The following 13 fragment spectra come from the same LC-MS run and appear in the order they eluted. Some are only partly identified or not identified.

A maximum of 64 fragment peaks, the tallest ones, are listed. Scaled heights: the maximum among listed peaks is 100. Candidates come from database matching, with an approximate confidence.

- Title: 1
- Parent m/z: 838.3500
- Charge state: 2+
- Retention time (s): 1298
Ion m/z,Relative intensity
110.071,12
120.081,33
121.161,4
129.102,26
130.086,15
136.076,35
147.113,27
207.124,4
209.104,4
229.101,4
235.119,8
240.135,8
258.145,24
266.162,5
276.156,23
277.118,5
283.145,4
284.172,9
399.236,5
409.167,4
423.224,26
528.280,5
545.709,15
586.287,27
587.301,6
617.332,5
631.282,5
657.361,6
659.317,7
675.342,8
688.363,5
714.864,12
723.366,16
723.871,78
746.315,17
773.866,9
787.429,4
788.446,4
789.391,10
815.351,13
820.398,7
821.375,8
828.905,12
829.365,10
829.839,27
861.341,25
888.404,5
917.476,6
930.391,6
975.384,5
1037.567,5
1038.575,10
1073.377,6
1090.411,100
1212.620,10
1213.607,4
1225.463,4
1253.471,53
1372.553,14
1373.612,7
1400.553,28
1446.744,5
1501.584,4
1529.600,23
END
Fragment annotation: b9+ = 1090.411, b10+ = 1253.471, Y immonium = 136.076, F immonium = 120.081, b11+ = 1400.553, parent-NH3++ = 829.839, y1+ = 147.113, y4+ = 586.287, y3+ = 423.224, y1-H2O+ = 129.102, b7+ = 861.341, y2-H2O+ = 258.145, b12+ = 1529.600, y2+ = 276.156, b6+ = 746.315, y1-NH3+ = 130.086, b9++ = 545.709, a11+ = 1372.553, y6+ = 815.351, b9-NH3+ = 1073.377, y7+ = 930.391, b4+ = 528.280, b8+ = 975.384, b3+ = 399.236, b5+ = 631.282, int(FE) = 277.118, y12-H2O+ = 1501.584
ID: RLEECDDNDYFEK, 90%

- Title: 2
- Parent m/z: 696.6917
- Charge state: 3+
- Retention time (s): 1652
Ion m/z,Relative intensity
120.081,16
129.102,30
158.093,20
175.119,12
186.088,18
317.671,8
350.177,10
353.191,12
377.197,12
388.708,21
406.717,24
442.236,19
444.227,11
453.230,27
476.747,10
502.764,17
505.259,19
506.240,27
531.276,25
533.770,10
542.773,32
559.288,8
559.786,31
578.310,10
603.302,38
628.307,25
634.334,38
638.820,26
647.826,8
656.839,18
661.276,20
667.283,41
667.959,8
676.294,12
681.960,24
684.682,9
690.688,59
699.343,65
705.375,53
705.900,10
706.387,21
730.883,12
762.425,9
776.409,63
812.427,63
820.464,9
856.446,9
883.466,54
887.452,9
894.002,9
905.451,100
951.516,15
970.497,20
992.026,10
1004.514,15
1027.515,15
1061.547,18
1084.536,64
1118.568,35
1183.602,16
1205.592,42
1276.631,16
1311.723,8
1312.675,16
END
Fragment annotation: y8+ = 905.451, b6+ = 699.343, b11+ = 1084.536, y7+ = 776.409, b7+ = 812.427, parent-H2O+++ = 690.688, b8+ = 883.466, y6+ = 705.375, y12+ = 1205.592, y12++ = 603.302, y5+ = 634.334, y11+ = 1118.568, b11++ = 542.773, y11++ = 559.786, y8++ = 453.230, y4+ = 506.240, y13++ = 638.820, y10++ = 531.276, b5+ = 628.307, b7++ = 406.717, y7++ = 388.708, y1-NH3+ = 158.093, b9+ = 970.497, b10-H2O++ = 505.259, b8++ = 442.236, y10+ = 1061.547, y9++ = 502.764, y13+ = 1276.631, b12+ = 1183.602, b10+ = 1027.515, y9+ = 1004.514, y1+ = 175.119, y6++ = 353.191, y3+ = 377.197, y15++ = 730.883, y8-H2O++ = 444.227, b6++ = 350.177, b9-H2O++ = 476.747, b11-H2O++ = 533.770, b13-H2O++ = 647.826, y5++ = 317.671
ID: QRVEDALASGGVEAAKEVCR, 90%

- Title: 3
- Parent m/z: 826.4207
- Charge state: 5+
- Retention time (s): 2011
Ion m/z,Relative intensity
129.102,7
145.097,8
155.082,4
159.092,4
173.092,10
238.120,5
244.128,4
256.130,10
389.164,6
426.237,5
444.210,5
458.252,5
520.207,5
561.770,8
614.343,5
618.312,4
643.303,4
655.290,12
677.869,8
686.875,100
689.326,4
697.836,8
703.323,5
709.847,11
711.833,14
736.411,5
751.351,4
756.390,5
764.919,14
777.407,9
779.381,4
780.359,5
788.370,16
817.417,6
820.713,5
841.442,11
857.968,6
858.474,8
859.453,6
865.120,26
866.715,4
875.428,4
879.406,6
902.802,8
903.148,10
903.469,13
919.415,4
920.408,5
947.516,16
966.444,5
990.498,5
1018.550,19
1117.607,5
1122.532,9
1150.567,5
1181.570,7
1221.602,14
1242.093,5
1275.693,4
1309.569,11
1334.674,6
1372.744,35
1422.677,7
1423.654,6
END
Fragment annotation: y13++ = 686.875, y13+ = 1372.744, y26+++ = 865.120, y9+ = 1018.550, y8+ = 947.516, y15++ = 764.919, b13++ = 711.833, b12++ = 655.290, b12+ = 1309.569, y25+++ = 841.442, b3-H2O+ = 256.130, b2+ = 173.092, y6+ = 777.407, y13-H2O++ = 677.869, a2+ = 145.097, y17++ isotope = 858.474, y27+++ = 902.802, y1-H2O+ = 129.102, y17++ = 857.968, b4+ = 389.164, y13+++ = 458.252, y5+ = 614.343, y10+ = 1117.607, y14++ = 736.411, b5+ = 520.207, int(PGTVA) = 426.237, b7+ = 780.359, b24-H2O++ = 1242.093, b13-NH3++ = 703.323, b2-H2O+ = 155.082, int(DK) = 244.128, y12+ = 1275.693
ID: ATTN[+0.9840]MFLDKDGNLIAGSNHNGLQSVGVPGTVAGLYMAHKK, 90%
Modified residues: deamidation on N4

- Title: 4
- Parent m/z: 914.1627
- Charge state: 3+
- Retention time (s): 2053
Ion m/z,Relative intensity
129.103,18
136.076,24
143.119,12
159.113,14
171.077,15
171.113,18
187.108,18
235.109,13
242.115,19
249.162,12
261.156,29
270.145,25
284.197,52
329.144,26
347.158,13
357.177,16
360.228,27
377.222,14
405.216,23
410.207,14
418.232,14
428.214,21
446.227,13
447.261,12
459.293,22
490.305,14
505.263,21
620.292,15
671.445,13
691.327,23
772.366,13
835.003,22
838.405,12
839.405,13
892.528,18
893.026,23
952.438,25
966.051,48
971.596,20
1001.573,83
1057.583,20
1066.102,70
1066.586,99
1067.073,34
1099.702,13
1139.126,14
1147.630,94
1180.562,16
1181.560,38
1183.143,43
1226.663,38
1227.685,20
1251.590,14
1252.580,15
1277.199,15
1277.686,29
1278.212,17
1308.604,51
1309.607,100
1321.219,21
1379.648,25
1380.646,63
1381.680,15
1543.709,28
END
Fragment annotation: y20++ = 1147.630, y18++ = 1001.573, y19++ = 1066.102, y17++ = 966.051, y21++ = 1183.143, y22++ = 1226.663, y2+ = 261.156, y3+ = 360.228, b3-H2O+ = 270.145, Y immonium = 136.076, y16++ isotope = 893.026, y15++ = 835.003, y4+ = 459.293, b5-H2O+ = 428.214, y9+ = 971.596, y19-NH3++ = 1057.583, y16++ = 892.528, b2+ = 187.108, y1-H2O+ = 129.103, b4-H2O+ = 357.177, y23++ = 1277.199, a2+ = 159.113, a5+ = 418.232, y20-NH3++ = 1139.126, b5+ = 446.227, y10+ = 1099.702, int(STSA) = 347.158, int(AY) = 235.109, y6+ = 671.445
ID: VSTSAYEAFDTNLLQKGKDIVVVNK at M+1, 99%
Modified residues: none

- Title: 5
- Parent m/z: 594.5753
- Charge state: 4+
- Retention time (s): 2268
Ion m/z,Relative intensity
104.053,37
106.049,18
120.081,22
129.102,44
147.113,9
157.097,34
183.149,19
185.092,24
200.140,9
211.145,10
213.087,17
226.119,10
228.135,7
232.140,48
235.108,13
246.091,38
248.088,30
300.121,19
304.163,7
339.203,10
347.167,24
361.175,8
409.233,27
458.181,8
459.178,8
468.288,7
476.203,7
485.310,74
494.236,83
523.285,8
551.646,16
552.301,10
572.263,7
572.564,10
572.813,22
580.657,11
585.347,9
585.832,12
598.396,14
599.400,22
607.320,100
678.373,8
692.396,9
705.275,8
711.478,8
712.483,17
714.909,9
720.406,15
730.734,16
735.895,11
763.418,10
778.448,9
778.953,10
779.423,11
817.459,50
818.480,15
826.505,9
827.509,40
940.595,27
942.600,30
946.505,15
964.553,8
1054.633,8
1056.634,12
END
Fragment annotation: y5+ = 607.320, y4+ = 494.236, y7+ = 817.459, y2+ = 232.140, a2+ = 157.097, y7++ = 409.233, b2+ = 185.092, y3+ = 347.167, F immonium = 120.081, y19++++ isotope = 572.813, int(PI-CO) = 183.149, b3+ = 300.121, int(PD) = 213.087, y18+++ = 730.734, y8+ = 946.505, y6+ = 720.406, y10-NH3++ = 585.832, b13++ = 779.423, y19++++ = 572.564, int(PI) = 211.145, b14+++ = 552.301, y13++ = 778.953, y10-H2O++ = 585.347, y12++ = 714.909, y14-H2O++ = 826.505, y17+++ = 692.396, y16++ = 964.553, b6+ = 705.275, y5++ = 304.163
ID: SPDFEELKLQLKEPIIFDGR at M+1, 99%
Modified residues: none

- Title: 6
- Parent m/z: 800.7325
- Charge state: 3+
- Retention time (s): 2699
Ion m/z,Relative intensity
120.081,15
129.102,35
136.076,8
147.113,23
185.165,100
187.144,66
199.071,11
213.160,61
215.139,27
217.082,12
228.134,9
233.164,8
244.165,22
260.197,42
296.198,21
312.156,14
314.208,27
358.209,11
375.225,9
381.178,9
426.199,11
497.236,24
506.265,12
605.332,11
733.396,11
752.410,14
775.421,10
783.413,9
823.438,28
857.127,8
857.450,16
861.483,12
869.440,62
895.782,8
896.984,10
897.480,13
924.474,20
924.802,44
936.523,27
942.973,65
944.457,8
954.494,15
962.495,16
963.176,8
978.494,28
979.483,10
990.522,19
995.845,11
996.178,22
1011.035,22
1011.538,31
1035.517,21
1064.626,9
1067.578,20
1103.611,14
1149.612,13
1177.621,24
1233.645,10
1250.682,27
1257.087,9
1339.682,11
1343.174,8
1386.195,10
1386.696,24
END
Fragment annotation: y16++ = 942.973, y15++ = 869.440, y1-H2O+ = 129.102, y17++ = 978.494, y10+ = 1250.682, b5-H2O+ = 497.236, y1+ = 147.113, y2+ = 244.165, y18++ = 1035.517, y8+ = 990.522, F immonium = 120.081, y9+ = 1103.611, b3-H2O+ = 312.156, b2+ = 217.082, y7+ = 861.483, b4-H2O+ = 426.199, b2-H2O+ = 199.071, y3+ = 358.209, y10-NH3+ = 1233.645, y13++ = 783.413
ID: ESLNAFGDDTVFLEKFVENPK at M+1, 99%
Modified residues: none

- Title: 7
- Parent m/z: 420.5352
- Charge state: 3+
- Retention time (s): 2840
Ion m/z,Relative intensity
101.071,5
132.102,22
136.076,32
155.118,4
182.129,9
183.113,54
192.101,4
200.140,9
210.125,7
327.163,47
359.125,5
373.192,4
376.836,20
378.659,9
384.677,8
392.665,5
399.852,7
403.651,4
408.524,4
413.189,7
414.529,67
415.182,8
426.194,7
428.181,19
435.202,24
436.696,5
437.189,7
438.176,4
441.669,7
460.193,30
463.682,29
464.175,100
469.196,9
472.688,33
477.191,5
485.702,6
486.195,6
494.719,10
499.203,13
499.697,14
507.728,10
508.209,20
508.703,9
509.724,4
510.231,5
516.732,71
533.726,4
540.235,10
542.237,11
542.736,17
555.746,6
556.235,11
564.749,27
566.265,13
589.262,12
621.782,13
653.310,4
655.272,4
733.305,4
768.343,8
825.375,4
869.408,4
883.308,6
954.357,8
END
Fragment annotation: parent-H2O+++ = 414.529, Y immonium = 136.076, y1+ = 132.102, b5-H2O+ = 589.262, a2+ = 200.140, y4+ = 469.196, y7+ = 768.343, b2-H2O+ = 210.125, a1+ = 101.071
ID: QVYTDAIDALL with a calcium ion in place of two protons (+37.947 Da) (unlocalised), 75%; or none of these, 25%

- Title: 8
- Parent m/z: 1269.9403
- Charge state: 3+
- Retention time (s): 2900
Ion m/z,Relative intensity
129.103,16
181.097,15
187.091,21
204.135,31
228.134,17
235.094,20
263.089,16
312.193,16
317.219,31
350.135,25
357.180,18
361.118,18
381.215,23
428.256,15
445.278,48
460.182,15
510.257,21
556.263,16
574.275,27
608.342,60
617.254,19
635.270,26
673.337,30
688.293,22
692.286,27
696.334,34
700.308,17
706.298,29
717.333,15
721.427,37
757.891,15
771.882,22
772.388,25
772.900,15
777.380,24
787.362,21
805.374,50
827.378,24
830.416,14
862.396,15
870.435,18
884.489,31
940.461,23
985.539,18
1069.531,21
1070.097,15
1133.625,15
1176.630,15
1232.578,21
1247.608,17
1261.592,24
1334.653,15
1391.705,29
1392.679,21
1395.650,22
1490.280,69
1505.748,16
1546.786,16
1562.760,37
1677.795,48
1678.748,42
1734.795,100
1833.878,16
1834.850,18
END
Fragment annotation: y5+ = 608.342, y4+ = 445.278, y14+ = 1562.760, y6+ = 721.427, y2+ = 204.135, y3+ = 317.219, y7+ = 884.489, b6+ = 673.337, b5+ = 574.275, int(SDF) = 350.135, b14++ isotope = 772.388, b9-H2O+ = 940.461, b14++ = 771.882, a2+ = 235.094, y8+ = 985.539, int(MND) = 361.118, y13+ = 1505.748, int(PTL) = 312.193, y1-H2O+ = 129.103, b2+ = 263.089, b5-H2O+ = 556.263, y4-NH3+ = 428.256, y11+ = 1334.653
ID: MMPTLVGLDKENNVMVMNDLGNGSDFTYLYQLGK, 90%
Modified residues: none

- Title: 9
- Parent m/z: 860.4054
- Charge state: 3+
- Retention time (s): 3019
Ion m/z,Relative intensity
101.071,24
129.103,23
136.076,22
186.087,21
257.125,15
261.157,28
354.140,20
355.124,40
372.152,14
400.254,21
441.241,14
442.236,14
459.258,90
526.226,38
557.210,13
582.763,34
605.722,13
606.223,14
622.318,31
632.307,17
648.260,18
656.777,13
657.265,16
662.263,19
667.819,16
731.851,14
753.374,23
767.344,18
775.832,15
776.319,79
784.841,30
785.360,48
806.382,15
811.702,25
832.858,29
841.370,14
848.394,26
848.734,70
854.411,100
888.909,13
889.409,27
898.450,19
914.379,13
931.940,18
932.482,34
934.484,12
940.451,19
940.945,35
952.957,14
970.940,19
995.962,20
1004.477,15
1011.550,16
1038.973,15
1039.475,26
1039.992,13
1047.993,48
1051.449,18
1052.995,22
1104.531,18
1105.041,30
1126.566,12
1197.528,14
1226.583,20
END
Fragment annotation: parent-H2O+++ = 854.411, y4+ = 459.258, y17++ = 1047.993, b4-NH3+ = 355.124, y15++ isotope = 940.945, y5+ = 622.318, y18++ isotope = 1105.041, y2+ = 261.157, y17-NH3++ = 1039.475, a1+ = 101.071, y1-H2O+ = 129.103, Y immonium = 136.076, b2+ = 186.087, b4-H2O+ = 354.140, y16-NH3++ = 995.962, y15++ = 940.451, y15-NH3++ = 931.940, y18++ = 1104.531, y8+ = 1011.550, b3+ = 257.125, y17-H2O++ = 1038.973, y16++ = 1004.477, y4-H2O+ = 441.241, y4-NH3+ = 442.236, b4+ = 372.152, y9+ = 1126.566
ID: QGADLSQYPDNLLDLIYYPTNK with a calcium ion in place of two protons (+37.947 Da) (unlocalised), 90%

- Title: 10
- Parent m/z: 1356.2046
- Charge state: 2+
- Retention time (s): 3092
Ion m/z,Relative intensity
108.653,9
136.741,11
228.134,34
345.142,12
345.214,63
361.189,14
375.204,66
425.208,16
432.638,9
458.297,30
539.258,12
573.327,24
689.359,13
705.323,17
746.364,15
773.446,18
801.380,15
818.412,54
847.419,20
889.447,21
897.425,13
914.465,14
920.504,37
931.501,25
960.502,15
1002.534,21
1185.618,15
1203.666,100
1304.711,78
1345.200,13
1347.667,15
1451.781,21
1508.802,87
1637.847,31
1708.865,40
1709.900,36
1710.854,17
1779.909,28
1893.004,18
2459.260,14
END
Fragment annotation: y11+ = 1203.666, y14+ = 1508.802, y12+ = 1304.711, b3+ = 375.204, y3+ = 345.214, b7+ = 818.412, y16+ = 1708.865, y8+ = 920.504, b2+ = 228.134, y15+ = 1637.847, y4+ = 458.297, y17+ = 1779.909, b8+ = 931.501, y5+ = 573.327, y13+ = 1451.781, b9+ = 1002.534, y18+ = 1893.004, y7+ = 773.446, b7-NH3+ = 801.380, b8-NH3+ = 914.465, int(NFV) = 361.189, b6+ = 689.359, int(SQE) = 345.142
ID: INFVSQELAAEGFTPSVFSLDLPTK at M+1, 99%
Modified residues: none

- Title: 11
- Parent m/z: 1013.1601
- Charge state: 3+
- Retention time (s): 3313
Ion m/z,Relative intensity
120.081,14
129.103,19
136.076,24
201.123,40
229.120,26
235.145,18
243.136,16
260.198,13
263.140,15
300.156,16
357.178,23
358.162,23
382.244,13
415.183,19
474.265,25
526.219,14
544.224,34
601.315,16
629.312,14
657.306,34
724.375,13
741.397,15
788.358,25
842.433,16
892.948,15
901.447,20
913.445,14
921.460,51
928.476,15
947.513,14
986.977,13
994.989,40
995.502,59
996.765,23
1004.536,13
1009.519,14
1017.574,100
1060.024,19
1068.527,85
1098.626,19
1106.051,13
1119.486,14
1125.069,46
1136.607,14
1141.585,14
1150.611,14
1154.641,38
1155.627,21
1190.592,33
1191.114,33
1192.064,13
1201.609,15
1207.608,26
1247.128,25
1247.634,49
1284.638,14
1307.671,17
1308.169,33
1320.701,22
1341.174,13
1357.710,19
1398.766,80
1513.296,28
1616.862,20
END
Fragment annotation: y9+ = 1017.574, y19++ = 1068.527, y17++ = 921.460, y22++ isotope = 1247.634, y20++ = 1125.069, a2+ = 201.123, y18++ = 994.989, y10+ = 1154.641, b5+ = 544.224, b6+ = 657.306, y21++ = 1190.592, b2+ = 229.120, y22++ = 1247.128, b7+ = 788.358, b3+ = 358.162, b8+ = 901.447, b4+ = 415.183, y1-H2O+ = 129.103, y19-NH3++ = 1060.024, y15++ = 842.433, int(LE) = 243.136, int(LEG) = 300.156, y13++ = 741.397, y16++ = 892.948, b5-H2O+ = 526.219, y10-H2O+ = 1136.607, a6+ = 629.312, F immonium = 120.081, y2+ = 260.198
ID: DLEGELMIFFGTSDNNVHPANSLQFIK at M+1, 90%
Modified residues: none

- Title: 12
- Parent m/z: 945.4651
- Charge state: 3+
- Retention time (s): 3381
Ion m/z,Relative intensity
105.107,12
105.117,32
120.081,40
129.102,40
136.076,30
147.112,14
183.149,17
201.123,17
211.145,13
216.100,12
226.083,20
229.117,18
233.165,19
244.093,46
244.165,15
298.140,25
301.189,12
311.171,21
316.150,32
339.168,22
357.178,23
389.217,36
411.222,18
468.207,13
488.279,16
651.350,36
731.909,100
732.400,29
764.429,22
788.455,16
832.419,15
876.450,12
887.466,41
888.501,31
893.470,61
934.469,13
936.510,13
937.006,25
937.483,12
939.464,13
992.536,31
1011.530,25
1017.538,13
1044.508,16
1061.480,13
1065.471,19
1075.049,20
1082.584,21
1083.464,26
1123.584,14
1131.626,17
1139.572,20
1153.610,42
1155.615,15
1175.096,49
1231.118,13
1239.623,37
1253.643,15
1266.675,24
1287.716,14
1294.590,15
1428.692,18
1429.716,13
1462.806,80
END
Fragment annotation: y8+ = 893.470, y21++ = 1175.096, b2+ = 244.093, y16++ = 887.466, F immonium = 120.081, y1-H2O+ = 129.102, y22++ = 1239.623, y6+ = 651.350, y4+ = 389.217, y9+ = 992.536, Y immonium = 136.076, b3+ = 357.178, y7+ = 764.429, b3-H2O+ = 339.168, y20++ = 1139.572, b2-H2O+ = 226.083, y19++ = 1075.049, int(VE) = 229.117, int(LP-CO) = 183.149, y2-NH3+ = 201.123, y5+ = 488.279, y10+ = 1155.615, y1+ = 147.112, b4-H2O+ = 468.207, y18++ = 1017.538, b9+ = 1061.480, int(LP) = 211.145, parent-H2O+++ = 939.464, y8-NH3+ = 876.450, a2+ = 216.100
ID: ENLEAEDFLPLLGTDYVELYVGNAK with a sodium ion in place of a proton (+21.982 Da) (unlocalised), 90%

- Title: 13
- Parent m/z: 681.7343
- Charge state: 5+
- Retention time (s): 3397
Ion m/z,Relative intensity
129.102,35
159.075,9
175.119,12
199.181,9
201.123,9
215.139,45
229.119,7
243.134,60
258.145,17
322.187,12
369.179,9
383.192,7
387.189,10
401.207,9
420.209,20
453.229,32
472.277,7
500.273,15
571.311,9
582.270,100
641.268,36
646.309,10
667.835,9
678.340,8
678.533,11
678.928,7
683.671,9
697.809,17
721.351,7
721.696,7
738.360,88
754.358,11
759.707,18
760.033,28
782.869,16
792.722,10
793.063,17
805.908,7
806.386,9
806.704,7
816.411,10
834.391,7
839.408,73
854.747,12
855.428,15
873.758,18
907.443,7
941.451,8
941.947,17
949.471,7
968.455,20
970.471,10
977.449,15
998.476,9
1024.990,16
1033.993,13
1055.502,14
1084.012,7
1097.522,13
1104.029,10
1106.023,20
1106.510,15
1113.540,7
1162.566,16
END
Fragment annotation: no ion series assigned
ID: no reliable match

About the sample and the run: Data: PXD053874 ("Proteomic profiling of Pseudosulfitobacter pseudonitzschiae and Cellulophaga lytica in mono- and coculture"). The study covers Cellulophaga lytica and Pseudosulfitobacter pseudonitzschiae. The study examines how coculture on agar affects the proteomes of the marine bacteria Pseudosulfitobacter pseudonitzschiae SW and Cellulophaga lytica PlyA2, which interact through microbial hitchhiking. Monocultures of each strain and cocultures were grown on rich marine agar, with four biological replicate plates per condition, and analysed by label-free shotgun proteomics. Sample details: material: cells from agar colonies; medium: RMAR agar (1.2% agar). Cleavage enzyme: trypsin. Fragment spectra were generated by HCD and measured on Orbitrap Exploris 480.